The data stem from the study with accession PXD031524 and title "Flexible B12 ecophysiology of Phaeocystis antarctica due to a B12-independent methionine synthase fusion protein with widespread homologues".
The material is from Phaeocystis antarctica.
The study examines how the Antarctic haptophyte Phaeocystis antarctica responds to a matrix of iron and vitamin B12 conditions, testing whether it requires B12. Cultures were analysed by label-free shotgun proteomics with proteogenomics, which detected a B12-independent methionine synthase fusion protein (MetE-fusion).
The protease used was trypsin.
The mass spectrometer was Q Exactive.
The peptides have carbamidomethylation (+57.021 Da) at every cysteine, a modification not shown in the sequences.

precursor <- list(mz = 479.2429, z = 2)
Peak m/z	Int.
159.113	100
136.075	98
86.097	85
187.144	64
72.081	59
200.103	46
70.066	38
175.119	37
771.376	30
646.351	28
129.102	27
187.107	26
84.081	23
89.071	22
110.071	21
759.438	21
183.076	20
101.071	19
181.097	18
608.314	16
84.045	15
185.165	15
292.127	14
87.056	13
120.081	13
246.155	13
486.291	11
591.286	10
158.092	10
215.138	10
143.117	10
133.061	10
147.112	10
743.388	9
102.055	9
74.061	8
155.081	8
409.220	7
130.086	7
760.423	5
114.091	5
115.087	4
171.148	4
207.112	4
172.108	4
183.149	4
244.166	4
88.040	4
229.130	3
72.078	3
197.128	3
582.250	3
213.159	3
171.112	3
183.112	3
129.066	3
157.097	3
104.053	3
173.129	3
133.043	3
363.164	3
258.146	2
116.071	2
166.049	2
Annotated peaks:
mz,ion
72.081,Imm-V
84.045,Imm-Q-17
101.071,Imm-Q
136.075,Imm-Y
158.092,y1-17
159.113,a2
175.119,y1
187.107,b2
229.130,y2-17
246.155,y2
363.164,internal-YQA
409.220,y3
591.286,y5-17
608.314,y5
771.376,y6
Potential peptides:
  SVYQAYAR (0.99)
PTMs: none; Molecular formula: C43H64N12O13; Theoretical neutral mass: 956.4716 Da; Cleavages seen: 5 of 7; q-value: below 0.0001; Neutral mass: 956.471 Da; Order taken from the database: S1-V2, Q4-A5